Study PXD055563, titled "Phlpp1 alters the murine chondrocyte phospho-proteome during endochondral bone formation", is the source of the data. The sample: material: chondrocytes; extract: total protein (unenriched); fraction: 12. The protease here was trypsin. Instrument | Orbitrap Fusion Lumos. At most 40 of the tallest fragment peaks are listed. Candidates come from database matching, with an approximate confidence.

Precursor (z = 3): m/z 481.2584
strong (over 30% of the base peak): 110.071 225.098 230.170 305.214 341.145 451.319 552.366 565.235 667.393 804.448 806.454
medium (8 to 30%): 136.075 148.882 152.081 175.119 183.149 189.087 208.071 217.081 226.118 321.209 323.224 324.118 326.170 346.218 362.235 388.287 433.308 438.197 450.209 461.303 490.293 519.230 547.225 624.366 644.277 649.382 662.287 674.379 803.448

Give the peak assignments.
451.319 (y1) | 552.366 (y2) | 667.393 (y3) | 225.098 (b2) | 450.209 (b4) | 565.235 (b5) | 662.287 (b6) | 433.308 (y1-H2O) | 649.382 (y3-H2O) | 547.225 (b5-H2O) | 644.277 (b6-H2O) | 189.087 (int(DT-CO)) | 217.081 (int(DT)) | 226.118 (int(PQ)) | 326.170 (int(DPI)) | 341.145 (int(PQD)) | 438.197 (int(PQDP)) | 110.071 (immonium H) | 305.214 (whole tag)

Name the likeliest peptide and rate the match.
1. SHPQDPIDTK[+304.2071]	99%